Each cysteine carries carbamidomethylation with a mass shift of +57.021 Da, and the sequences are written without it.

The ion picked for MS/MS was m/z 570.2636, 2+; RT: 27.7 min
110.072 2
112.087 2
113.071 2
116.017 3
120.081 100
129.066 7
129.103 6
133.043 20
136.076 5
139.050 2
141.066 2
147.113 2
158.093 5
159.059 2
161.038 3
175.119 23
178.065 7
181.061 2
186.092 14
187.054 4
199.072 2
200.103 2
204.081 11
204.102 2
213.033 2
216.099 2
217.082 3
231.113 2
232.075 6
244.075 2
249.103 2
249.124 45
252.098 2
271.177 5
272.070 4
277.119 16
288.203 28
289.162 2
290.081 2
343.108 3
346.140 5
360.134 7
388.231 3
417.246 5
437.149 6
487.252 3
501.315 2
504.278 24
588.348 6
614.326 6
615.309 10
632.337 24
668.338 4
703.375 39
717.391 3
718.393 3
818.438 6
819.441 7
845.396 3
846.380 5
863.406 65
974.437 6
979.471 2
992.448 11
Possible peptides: {"FECAQSELR": "99%"}
PTMs: only the fixed ones; Chemical formula: C47H74N14O17S; Precursor mass error: +4.3 ppm; Explained intensity: 80%; Backbone bonds with an ion: 8 of 8; Protein: Coiled-coil domain containing 170 (Ccdc170, D3YXL0); Organism: Mus musculus; Measured neutral mass: 1138.513 Da; Stretches of unproven order: none
Annotated peaks:
Imm-R-NH3	112.087
Imm-F	120.081
Imm-C(cam)	133.043
y1-NH3	158.093
y1	175.119
SE-H2O internal	199.072
AQ internal	200.103
CA-CO internal	204.081
QS internal	216.099
SE internal	217.082
CA internal	232.075
a2	249.124
y2-NH3	271.177
EC-H2O internal	272.070
b2	277.119
y2	288.203
EC internal	290.081
CAQ internal	360.134
y3	417.246
b3	437.149
y4-NH3	487.252
y4	504.278
y5-H2O	614.326
y5-NH3	615.309
y5	632.337
y6	703.375
y7-H2O	845.396
y7-NH3	846.380
y7	863.406
y8-H2O	974.437
y8	992.448

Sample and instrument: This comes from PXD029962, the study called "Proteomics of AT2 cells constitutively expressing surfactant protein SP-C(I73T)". The material is from Mus musculus. The sample: strain: C57BL/6J; material: isolated lung alveolar type 2 cells; genotype: wild type (WT/CreERT). Digestion enzyme: trypsin. The instrument was Q Exactive HF, and the fragmentation method was HCD.